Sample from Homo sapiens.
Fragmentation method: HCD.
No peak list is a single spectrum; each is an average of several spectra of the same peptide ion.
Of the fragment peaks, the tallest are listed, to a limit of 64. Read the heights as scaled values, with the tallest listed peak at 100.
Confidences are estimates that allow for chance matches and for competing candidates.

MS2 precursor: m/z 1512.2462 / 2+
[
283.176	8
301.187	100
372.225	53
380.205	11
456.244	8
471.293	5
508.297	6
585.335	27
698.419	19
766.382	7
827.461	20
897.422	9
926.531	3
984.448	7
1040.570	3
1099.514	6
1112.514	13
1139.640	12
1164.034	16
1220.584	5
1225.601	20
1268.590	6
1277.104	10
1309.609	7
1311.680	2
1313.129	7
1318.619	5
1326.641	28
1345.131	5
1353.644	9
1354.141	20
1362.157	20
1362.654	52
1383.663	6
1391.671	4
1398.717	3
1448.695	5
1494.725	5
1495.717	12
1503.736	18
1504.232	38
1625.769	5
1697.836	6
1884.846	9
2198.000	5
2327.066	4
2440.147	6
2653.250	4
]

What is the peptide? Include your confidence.
KNHKEEMSQLTGQNSGDVNVEINVAPGK
Probability: 99%
Other contenders: none

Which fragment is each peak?
283.18 y3-H2O; 301.19 y3; 372.23 y4; 380.21 b3; 456.24 NVEI internal; 471.29 y5; 508.30 b4; 585.34 y6; 698.42 y7; 766.38 b6; 827.46 y8; 897.42 b7; 926.53 y9; 984.45 b8; 1040.57 y10; 1112.51 b9; 1139.64 y11; 1225.60 b10; 1268.59 b23-NH3 2+; 1277.10 b23 2+; 1309.61 b11-NH3; 1311.68 y13; 1326.64 b11; 1353.64 b25-NH3 2+; 1354.14 b25-NH3 2+ isotope; 1362.16 b25 2+; 1362.65 b25 2+ isotope; 1383.66 b12; 1398.72 y14; 1495.72 y15-NH3; 1503.74 prec-NH3 2+; 1504.23 prec-NH3 2+ isotope; 1625.77 b14; 1697.84 y17; 1884.85 b17

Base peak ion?
The identity of the m/z 301.187 peak is y3: the last 3 residues (PGK), charge 1+.